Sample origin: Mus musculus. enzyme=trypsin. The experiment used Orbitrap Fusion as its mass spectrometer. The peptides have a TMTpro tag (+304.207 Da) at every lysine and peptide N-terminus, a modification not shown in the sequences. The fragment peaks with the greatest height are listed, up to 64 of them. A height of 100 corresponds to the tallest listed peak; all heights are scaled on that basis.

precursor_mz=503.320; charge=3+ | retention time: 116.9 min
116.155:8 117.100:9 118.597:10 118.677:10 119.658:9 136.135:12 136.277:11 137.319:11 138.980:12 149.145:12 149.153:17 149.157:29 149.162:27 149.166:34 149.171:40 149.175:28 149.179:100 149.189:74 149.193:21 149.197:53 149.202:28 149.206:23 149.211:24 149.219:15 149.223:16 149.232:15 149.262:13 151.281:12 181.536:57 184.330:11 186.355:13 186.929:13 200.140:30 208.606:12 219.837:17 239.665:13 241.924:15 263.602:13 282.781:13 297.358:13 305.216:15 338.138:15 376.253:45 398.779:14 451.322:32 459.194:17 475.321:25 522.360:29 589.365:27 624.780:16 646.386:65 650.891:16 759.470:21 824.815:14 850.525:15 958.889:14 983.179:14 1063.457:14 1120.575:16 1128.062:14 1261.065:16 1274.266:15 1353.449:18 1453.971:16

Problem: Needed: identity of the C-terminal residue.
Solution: K = lysine.

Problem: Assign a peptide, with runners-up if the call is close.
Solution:
- AVNGINLAK (confidence 0.99)

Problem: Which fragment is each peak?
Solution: 305.216 -> intact tag | 376.253 -> b1 | 451.322 -> y1 | 475.321 -> b2 | 522.360 -> y2 | 589.365 -> b3 | 646.386 -> b4 | 759.470 -> b5